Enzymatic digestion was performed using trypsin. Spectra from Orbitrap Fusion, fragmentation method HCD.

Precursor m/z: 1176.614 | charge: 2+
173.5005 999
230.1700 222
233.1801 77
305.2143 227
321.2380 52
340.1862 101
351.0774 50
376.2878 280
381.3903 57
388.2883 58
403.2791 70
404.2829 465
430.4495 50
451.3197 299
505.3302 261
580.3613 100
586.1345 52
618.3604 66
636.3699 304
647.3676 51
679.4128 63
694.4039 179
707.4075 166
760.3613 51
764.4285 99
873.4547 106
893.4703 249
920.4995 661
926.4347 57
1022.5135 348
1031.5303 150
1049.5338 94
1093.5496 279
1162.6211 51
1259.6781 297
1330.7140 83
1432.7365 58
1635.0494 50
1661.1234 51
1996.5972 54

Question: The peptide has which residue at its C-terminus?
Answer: Residue: lysine (K).

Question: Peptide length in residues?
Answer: Number of residues: 16.

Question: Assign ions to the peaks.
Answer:
451.3197,y1
580.3613,y2
694.4039,y3
920.4995,y5
1049.5338,y6
1162.6211,y7
1259.6781,y8
1330.7140,y9
404.2829,b1
505.3302,b2
636.3699,b3
707.4075,b4
764.4285,b5
893.4703,b6
1022.5135,b7
1093.5496,b8
1432.7365,b11
1031.5303,y6-H2O
618.3604,b3-H2O
376.2878,a1
679.4128,a4
340.1862,internal PLE
305.2143,intact tag

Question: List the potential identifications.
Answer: [+304.2071]-VTMAGEEAPLEPENEK[+304.2071]
Certainty: 0.99
Other possibilities: none close

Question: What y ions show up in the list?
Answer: y1, y2, y3, y5, y6, y7, y8 and y9.

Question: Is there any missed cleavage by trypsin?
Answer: Zero.

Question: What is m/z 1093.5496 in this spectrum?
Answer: m/z 1093.5496 is identified as b8, representing the first 8 residues (VTMAGEEA), charge 1+.

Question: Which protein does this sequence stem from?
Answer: Scaffold attachment factor B2 (Safb2, A0A8I6AJV7), residues 195 to 210.